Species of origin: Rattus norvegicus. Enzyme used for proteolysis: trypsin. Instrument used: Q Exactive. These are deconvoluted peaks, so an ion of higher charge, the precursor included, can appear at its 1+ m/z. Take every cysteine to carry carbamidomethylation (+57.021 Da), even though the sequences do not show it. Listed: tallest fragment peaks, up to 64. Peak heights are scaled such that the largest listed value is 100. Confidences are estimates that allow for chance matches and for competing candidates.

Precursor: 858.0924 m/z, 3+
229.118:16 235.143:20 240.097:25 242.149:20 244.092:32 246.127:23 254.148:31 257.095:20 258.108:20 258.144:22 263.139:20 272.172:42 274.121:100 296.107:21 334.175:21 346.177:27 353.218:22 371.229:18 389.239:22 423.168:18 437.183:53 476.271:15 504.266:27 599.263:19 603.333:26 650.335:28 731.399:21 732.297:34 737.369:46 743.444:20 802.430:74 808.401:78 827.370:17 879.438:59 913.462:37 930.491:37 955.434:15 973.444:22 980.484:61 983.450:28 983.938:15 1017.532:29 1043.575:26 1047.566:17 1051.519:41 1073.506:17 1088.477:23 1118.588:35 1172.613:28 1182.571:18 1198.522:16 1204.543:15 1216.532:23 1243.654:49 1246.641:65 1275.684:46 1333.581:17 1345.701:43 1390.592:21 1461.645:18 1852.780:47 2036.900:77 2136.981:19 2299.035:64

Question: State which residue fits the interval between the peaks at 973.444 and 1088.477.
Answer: Gap: 115.033 | Match: aspartate (D) | Residue mass: 115.027

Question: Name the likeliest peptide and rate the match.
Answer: LDGETTDLQDQIAELQAQVDELK, confident, 99%

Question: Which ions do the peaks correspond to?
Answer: 229.12 [b2], 258.14 [a3], 371.23 [y3-H2O], 389.24 [y3], 504.27 [y4], 599.26 [b6-H2O], 603.33 [y5], 731.40 [y6], 732.30 [b7], 802.43 [y7], 827.37 [b8-H2O], 913.46 [y8-NH3], 930.49 [y8], 955.43 [b9-H2O], 973.44 [b9], 1043.58 [y9], 1088.48 [b10], 1172.61 [y10], 1198.52 [b11-H2O], 1216.53 [b11], 1243.65 [y11]